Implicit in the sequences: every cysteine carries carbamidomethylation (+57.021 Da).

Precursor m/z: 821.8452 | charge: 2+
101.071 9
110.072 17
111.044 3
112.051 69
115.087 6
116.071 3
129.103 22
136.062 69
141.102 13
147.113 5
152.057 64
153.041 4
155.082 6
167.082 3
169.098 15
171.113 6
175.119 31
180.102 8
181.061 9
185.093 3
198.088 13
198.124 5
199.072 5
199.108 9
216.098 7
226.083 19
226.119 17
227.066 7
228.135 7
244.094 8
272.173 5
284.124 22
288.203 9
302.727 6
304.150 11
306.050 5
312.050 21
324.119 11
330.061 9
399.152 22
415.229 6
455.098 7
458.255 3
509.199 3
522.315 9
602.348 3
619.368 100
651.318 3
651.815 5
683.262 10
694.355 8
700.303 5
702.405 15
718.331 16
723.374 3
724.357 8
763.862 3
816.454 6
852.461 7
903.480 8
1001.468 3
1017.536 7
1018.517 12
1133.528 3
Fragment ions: {"y1 +R": 175.119, "y2 +L": 288.203, "y4 +PH": 522.315, "y5 +P": 619.368, "y12 2+": 700.303, "b2 +QD": 244.094, "y5-NH3": 602.348, "y6-H3PO4": 702.405, "y7-H3PO4": 816.454, "y8-H3PO4": 903.480, "y9-H3PO4": 1018.517, "y10-H3PO4": 1133.528, "y12-H3PO4 2+": 651.318, "b2-H2O": 226.083, "b2-NH3": 227.066, "b3-NH3": 324.119, "b5-H2O": 509.199, "a1": 101.071, "a2": 216.098, "int. DPA": 284.124, "int. DPAD": 399.152, "imm(H)": 110.072}
Candidate sequences:
  QDPADDSNT[Phospho]PPHLR (confidence 98%)
Formula: C64H100N21O28P | Calculated monoisotopic mass: 1641.6784 Da | Precursor error: -1.6 ppm | Explained intensity: 39% | Cleavages seen: 5 of 13 | Order taken from the database: Q1-D2, P3-T9, P11-H12

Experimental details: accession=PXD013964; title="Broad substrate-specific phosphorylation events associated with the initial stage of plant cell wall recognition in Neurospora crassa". The sample analysed here came from Neurospora crassa. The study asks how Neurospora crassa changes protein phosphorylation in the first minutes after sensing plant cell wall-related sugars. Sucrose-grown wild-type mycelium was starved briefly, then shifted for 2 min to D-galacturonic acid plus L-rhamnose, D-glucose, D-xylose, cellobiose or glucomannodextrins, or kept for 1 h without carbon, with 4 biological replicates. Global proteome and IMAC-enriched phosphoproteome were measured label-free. The sample: strain: FGSC 2489; genotype: wild type; medium: Vogel's salts, pre-grown on 2% sucrose; treatment: D-xylose; dose: 2 mM; time: 2 minute; extract: IMAC phosphopeptide enrichment. The spectra were recorded on Q Exactive.